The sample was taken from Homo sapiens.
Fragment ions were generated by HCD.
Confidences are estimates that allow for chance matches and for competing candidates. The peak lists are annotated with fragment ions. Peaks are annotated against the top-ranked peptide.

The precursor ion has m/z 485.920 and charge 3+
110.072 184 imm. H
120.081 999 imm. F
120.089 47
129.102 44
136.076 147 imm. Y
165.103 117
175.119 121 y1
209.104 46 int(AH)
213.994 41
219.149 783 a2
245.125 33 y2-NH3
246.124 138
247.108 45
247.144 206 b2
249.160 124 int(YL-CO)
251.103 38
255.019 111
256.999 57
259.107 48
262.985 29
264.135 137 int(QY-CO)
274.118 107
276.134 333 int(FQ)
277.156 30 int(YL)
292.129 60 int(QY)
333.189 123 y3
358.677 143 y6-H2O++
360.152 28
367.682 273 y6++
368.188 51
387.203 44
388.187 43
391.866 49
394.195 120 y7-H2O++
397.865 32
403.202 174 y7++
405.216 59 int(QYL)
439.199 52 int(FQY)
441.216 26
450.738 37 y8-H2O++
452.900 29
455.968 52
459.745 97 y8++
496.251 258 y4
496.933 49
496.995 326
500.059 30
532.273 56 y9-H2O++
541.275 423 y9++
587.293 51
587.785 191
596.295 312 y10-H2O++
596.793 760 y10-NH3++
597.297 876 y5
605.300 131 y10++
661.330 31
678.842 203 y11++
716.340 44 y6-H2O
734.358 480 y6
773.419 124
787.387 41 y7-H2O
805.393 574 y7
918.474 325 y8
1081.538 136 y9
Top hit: VFQYLAHTYASR
Match confidence: fairly high
Mods: none
Monoisotopic mass: 1454.7306 Da
Backbone bonds with an ion: 10 of 11
Organism: Homo sapiens
Measured neutral mass: 1454.738 Da
Residues the ladder does not order: A10-S11